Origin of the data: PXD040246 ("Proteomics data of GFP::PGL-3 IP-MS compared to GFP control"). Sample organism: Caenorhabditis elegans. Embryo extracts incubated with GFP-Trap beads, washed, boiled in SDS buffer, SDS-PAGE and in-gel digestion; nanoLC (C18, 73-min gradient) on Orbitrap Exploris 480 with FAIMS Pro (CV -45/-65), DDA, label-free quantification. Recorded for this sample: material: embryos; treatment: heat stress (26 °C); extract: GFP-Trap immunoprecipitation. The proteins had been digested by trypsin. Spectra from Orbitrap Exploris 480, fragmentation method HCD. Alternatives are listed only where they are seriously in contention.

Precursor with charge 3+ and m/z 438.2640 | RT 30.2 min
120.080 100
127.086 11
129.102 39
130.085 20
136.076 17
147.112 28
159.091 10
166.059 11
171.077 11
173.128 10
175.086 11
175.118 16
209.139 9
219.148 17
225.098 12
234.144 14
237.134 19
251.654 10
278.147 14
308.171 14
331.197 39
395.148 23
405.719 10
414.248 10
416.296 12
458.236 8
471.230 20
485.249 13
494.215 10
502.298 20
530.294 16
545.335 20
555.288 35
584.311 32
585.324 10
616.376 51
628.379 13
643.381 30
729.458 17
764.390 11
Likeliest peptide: VHAYIIAELRK (secure)
PTMs: none
Chemical formula: C61H101N17O15
Theoretical neutral mass: 1311.7663 Da
Precursor error: +2.9 ppm
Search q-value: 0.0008
Fragment matches: 129.102 (y1-H2O), 130.085 (y1-NH3), 136.076 (imm Y), 147.112 (y1), 209.139 (a2), 237.134 (b2), 308.171 (b3), 416.296 (y3), 471.230 (b4), 485.249 (int. HAYI), 545.335 (y4), 584.311 (b5), 616.376 (y5), 729.458 (y6)